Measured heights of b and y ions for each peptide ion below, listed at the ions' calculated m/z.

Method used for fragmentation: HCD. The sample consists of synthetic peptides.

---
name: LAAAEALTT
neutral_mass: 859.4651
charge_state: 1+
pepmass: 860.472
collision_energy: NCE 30
msms:
- [185.13, 16, "b2"]
- [221.11, 7, "y2"]
- [256.17, 40, "b3"]
- [327.20, 35, "b4"]
- [456.25, 77, "b5"]
- [527.28, 100, "b6"]
- [640.37, 21, "b7"]
- [741.41, 9, "b8"]

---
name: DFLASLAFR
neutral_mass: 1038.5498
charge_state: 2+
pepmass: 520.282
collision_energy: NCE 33
msms:
- [175.12, 8, "y1"]
- [263.10, 70, "b2"]
- [322.19, 6, "y2"]
- [376.19, 19, "b3"]
- [393.22, 13, "y3"]
- [447.22, 3, "b4"]
- [506.31, 11, "y4"]
- [593.34, 62, "y5"]
- [664.38, 100, "y6"]
- [777.46, 52, "y7"]

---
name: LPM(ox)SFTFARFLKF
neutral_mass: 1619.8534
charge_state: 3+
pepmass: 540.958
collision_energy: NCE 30
msms:
- [166.09, 100, "y1"]
- [211.14, 31, "b2"]
- [294.18, 50, "y2"]
- [358.18, 12, "b3"]
- [464.77, 12, "y7(2+)"]
- [515.30, 12, "y8(2+)"]
- [588.83, 31, "y9(2+)"]
- [607.80, 69, "b10(2+)"]
- [632.35, 81, "y10(2+)"]
- [705.87, 87, "y11(2+)"]
- [728.39, 19, "b12(2+)"]
- [754.39, 94, "y12(2+)"]
- [781.47, 19, "y6"]
- [928.54, 25, "y7"]
- [1029.59, 19, "y8"]
- [1214.60, 19, "b10"]
- [1263.69, 12, "y10"]

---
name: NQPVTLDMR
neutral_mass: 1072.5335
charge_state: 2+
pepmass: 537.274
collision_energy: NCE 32
msms:
- [175.12, 6, "y1"]
- [243.11, 19, "b2"]
- [306.16, 32, "y2"]
- [340.16, 2, "b3"]
- [416.22, 11, "y7(2+)"]
- [421.19, 5, "y3"]
- [534.27, 4, "y4"]
- [635.32, 21, "y5"]
- [734.39, 9, "y6"]
- [831.44, 100, "y7"]

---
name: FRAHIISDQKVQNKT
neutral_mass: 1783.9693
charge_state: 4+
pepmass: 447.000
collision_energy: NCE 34
msms:
- [120.07, 10, "y1"]
- [248.16, 5, "y2"]
- [256.64, 17, "b4(2+)"]
- [304.18, 4, "b2"]
- [313.18, 14, "b5(2+)"]
- [362.20, 5, "y3"]
- [369.72, 7, "b6(2+)"]
- [375.21, 3, "b3"]
- [413.24, 4, "b7(2+)"]
- [423.25, 3, "y7(2+)"]
- [470.75, 14, "b8(2+)"]
- [480.76, 1, "y8(2+)"]
- [490.26, 5, "y4"]
- [512.27, 100, "b4"]
- [513.28, 26, "b13(3+)"]
- [524.28, 8, "y9(2+)"]
- [534.78, 4, "b9(2+)"]
- [580.82, 3, "y10(2+)"]
- [589.33, 6, "y5"]
- [625.36, 27, "b5"]
- [717.43, 2, "y6"]
- [738.44, 4, "b6"]
- [940.50, 5, "b8"]
- [1047.54, 2, "y9"]
- [1068.56, 2, "b9"]

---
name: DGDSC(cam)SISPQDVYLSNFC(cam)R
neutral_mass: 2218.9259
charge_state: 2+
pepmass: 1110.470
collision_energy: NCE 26
msms:
- [175.12, 5, "y1"]
- [288.08, 4, "b3"]
- [335.15, 11, "y2"]
- [375.11, 8, "b4"]
- [482.22, 10, "y3"]
- [535.15, 8, "b5"]
- [596.26, 18, "y4"]
- [622.18, 14, "b6"]
- [683.29, 46, "y5"]
- [699.83, 5, "y11(2+)"]
- [735.26, 23, "b7"]
- [796.38, 34, "y6"]
- [822.29, 30, "b8"]
- [923.42, 5, "y15(2+)"]
- [959.44, 52, "y7"]
- [966.93, 2, "y16(2+)"]
- [1047.40, 2, "b10"]
- [1058.51, 15, "y8"]
- [1162.43, 3, "b11"]
- [1173.54, 12, "y9"]
- [1261.50, 13, "b12"]
- [1301.59, 4, "y10"]
- [1398.65, 100, "y11"]
- [1424.56, 6, "b13"]
- [1485.68, 91, "y12"]
- [1537.65, 5, "b14"]
- [1598.76, 6, "y13"]
- [1685.80, 4, "y14"]